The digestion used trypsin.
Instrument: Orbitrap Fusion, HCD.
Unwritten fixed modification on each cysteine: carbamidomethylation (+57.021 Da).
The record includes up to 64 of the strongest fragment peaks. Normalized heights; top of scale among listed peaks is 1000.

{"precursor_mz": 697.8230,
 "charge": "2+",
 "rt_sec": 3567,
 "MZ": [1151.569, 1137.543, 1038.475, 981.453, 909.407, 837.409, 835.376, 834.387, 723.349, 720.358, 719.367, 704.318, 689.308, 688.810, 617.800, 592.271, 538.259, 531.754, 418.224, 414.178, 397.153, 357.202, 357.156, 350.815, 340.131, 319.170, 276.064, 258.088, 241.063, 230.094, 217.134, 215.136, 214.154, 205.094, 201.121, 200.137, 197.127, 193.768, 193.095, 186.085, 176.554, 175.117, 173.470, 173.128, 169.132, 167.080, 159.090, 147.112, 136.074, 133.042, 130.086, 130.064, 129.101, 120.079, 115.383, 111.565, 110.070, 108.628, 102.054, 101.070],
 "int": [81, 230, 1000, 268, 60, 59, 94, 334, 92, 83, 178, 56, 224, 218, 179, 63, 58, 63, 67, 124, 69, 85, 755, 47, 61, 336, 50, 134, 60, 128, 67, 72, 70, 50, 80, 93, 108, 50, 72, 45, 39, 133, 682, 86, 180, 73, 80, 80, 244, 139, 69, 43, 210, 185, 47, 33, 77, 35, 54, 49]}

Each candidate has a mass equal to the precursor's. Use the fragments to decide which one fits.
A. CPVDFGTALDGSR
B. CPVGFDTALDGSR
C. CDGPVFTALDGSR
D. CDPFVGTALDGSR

B, peptide CPVGFDTALDGSR. Matches (b and y ions) = 8 for A, 11 for B, 5 for C and 5 for D.

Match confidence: 99%
Marked peaks:
- 175.117: y1
- 319.170: y3
- 719.367: y7
- 834.387: y8
- 981.453: y9
- 1038.475: y10
- 1137.543: y11
- 617.800: y12²⁺
- 258.088: b2
- 357.156: b3
- 414.178: b4
- 133.042: a1
- 230.094: a2
- 688.810: precursor-H2O²⁺
- 689.308: precursor-NH3²⁺
- 169.132: internal PV-CO
- 197.127: internal PV
- 205.094: internal GF
- 120.079: Imm-F